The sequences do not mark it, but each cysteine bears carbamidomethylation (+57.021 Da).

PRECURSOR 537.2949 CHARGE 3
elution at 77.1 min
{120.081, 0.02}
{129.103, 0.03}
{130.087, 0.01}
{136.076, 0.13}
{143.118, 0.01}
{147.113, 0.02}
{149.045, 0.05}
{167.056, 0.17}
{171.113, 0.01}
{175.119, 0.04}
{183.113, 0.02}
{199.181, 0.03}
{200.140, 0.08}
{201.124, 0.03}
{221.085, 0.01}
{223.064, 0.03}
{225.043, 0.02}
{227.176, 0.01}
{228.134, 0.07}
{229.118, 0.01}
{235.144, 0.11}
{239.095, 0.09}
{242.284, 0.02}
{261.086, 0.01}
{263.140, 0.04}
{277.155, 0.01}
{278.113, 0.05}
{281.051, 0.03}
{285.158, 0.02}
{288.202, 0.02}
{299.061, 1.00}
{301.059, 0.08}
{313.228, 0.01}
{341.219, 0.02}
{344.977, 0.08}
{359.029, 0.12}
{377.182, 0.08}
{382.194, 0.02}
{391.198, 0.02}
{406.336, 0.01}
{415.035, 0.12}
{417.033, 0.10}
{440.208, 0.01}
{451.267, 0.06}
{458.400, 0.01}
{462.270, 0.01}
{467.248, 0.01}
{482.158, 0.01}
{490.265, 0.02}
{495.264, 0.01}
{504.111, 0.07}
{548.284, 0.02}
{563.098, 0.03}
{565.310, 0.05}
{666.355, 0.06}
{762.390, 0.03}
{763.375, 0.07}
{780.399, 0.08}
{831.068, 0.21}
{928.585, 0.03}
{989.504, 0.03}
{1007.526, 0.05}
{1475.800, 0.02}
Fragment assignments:
m/z 175.119: y1
m/z 288.202: y2
m/z 451.267: y3
m/z 565.310: y4
m/z 666.355: y5
m/z 780.399: y6
m/z 1007.526: y9
m/z 263.140: b2
m/z 377.182: b3
m/z 490.265: b4
m/z 548.284: y4-NH3
m/z 762.390: y6-H2O
m/z 763.375: y6-NH3
m/z 382.194: y6-NH3²⁺
m/z 467.248: y8-NH3²⁺
m/z 989.504: y9-H2O
m/z 495.264: y9-H2O²⁺
m/z 235.144: a2
m/z 462.270: a4
m/z 228.134: int LGG
m/z 285.158: int GLN
m/z 341.219: int NLL
m/z 391.198: int YNL
m/z 136.076: imm Y
Match: VYNLLGGLNTNYIR
Confidence: 0.99
Modifications: none | Elemental formula: C73H116N20O21 | Theoretical neutral mass: 1608.8624 Da | Precursor error: +0.3 ppm | Share of listed intensity explained: 28% | Bond coverage: 10 of 13 | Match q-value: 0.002 | Order taken from the database: V1-Y2, G6-L8

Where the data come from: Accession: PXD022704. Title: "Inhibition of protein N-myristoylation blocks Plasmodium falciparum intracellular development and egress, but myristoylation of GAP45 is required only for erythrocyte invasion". Organism: Plasmodium falciparum 3D7. Sample details: strain: 3D7; material: schizont-stage parasites (saponin-lysed infected erythrocytes); treatment: vehicle (DMSO); time: 11 hours labelling, 34 to 45 hours post-invasion; medium: RPMI 1640 with Albumax II; extract: YnMyr-labelled proteins, neutravidin enriched. Enzyme: trypsin. Recorded on Q Exactive.